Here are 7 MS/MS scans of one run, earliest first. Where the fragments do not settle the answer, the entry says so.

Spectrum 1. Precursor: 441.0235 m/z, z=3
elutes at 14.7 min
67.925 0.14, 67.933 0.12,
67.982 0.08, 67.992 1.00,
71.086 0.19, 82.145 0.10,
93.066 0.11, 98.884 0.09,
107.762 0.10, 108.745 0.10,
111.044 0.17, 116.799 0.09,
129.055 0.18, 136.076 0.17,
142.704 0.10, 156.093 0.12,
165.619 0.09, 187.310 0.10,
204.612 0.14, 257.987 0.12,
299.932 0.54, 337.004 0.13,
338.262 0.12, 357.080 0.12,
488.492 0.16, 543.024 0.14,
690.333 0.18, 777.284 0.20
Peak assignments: none made
Candidate: unassigned
Measured neutral mass: 1320.049 Da

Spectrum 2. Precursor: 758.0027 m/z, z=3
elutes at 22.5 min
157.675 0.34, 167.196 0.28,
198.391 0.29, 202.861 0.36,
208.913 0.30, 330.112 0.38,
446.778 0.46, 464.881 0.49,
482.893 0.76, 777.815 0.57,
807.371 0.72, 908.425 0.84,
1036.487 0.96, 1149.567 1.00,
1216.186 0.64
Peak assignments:
- y6, 807.371
- y7, 908.425
- y8, 1036.487
- y9, 1149.567
- b3-NH3, 330.112
Candidate: QAM[+15.9949]M[+15.9949]EENEKLQTENNQFR (prob. 60%)
Measured neutral mass: 2270.986 Da

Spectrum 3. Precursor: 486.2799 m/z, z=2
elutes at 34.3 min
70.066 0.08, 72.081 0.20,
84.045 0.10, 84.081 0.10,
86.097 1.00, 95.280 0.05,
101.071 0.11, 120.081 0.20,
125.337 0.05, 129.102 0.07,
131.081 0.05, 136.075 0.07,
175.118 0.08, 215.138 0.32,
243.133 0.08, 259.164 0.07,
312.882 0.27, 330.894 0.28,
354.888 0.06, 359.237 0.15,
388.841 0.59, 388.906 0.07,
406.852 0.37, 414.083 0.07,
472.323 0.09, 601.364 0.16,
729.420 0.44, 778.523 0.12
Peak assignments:
- y1, 175.118
- y3, 359.237
- y4, 472.323
- y5, 601.364
- y6, 729.420
- b2, 243.133
- a2, 215.138
- immonium E-H2O, 84.045
- immonium L/I, 86.097
- immonium Q, 101.071
Candidate: LEQEIALR (prob. 60%); else LEQEIAIR (prob. 25%)
Measured neutral mass: 970.545 Da

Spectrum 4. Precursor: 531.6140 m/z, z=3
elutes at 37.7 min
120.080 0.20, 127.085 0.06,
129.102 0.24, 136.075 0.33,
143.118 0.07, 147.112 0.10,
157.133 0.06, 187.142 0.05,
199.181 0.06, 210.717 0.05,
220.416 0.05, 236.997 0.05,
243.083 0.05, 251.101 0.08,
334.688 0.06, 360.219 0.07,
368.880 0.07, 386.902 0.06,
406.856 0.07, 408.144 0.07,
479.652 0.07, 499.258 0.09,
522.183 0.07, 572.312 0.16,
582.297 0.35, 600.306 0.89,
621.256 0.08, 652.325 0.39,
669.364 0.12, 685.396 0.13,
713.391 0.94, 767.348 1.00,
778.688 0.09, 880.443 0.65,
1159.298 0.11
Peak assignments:
- y1, 147.112
- y3, 360.219
- y5, 652.325
- y6, 767.348
- y7, 880.443
- b4, 499.258
- b5, 600.306
- b6, 713.391
- y1-H2O, 129.102
- b2-NH3++, 120.080
- b5-H2O, 582.297
- a5, 572.312
- a6, 685.396
- DYEN internal, 522.183
- immonium Y, 136.075
Candidate: VRDQTLIDYENVK (prob. 99%)
Theoretical neutral mass: 1591.8206 Da
Matched intensity: 80%
Measured neutral mass: 1591.820 Da

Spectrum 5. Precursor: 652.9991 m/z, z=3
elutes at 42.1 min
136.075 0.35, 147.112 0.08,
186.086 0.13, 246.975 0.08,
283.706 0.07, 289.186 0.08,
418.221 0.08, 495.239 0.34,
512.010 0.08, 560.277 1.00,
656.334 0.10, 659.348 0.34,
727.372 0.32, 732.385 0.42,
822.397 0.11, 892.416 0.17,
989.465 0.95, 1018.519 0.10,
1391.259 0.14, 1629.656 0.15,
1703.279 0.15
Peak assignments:
- y1, 147.112
- y3, 289.186
- y8, 732.385
- y9, 892.416
- y10, 989.465
- y10++, 495.239
- b7, 656.334
- b8, 727.372
- GQ internal, 186.086
Candidate: VGVSGQQALQPC[+57.0215]GGSLEAAK (prob. 90%)
Theoretical neutral mass: 1955.9735 Da
Matched intensity: 49%
Measured neutral mass: 1955.975 Da

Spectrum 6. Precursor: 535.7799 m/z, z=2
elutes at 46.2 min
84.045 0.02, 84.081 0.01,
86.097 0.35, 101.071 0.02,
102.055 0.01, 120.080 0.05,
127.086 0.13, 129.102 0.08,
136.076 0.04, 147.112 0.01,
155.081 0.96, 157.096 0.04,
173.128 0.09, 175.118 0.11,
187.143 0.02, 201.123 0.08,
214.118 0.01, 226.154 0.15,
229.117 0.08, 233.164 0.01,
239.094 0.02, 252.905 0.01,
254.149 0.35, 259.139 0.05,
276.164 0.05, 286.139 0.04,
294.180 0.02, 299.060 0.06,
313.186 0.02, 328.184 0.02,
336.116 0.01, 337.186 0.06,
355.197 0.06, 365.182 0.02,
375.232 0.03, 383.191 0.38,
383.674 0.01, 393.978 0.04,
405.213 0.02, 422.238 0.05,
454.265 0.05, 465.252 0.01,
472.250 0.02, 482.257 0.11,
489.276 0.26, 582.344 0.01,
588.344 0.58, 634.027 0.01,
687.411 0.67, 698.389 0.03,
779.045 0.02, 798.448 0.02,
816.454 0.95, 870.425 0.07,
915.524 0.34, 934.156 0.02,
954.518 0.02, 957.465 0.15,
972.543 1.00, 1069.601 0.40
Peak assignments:
- y1, 147.112
- y2, 294.180
- y3, 422.238
- y5, 698.389
- y7, 870.425
- y8, 957.465
- b2, 201.123
- y1-H2O, 129.102
- y3-NH3, 405.213
- a2, 173.128
- immonium Q-NH3, 84.045
- immonium K-NH3, 84.081
- immonium L/I, 86.097
- immonium Q, 101.071
- immonium F, 120.080
- immonium Y, 136.076
Candidate: LSGDYIQFK (prob. 90%)
Theoretical neutral mass: 1069.5444 Da
Matched intensity: 13%
Measured neutral mass: 1069.545 Da

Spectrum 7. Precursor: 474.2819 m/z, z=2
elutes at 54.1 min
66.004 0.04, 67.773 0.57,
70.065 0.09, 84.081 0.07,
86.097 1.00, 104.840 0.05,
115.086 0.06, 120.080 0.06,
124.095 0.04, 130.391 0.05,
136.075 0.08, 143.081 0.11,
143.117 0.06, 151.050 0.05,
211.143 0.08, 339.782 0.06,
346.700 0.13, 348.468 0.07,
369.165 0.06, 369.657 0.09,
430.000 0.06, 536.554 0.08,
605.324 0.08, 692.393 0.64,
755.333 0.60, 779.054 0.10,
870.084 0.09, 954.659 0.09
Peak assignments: none made
Candidate: not identified
Measured neutral mass: 946.549 Da

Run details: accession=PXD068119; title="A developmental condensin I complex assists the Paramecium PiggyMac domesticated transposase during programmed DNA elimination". Material from Paramecium tetraurelia was analysed. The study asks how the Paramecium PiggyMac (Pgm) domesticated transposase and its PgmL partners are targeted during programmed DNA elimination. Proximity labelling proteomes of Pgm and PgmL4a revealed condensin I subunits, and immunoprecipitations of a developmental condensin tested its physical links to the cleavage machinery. Cleavage enzyme: trypsin. Mass spectrometer: timsTOF Pro 2.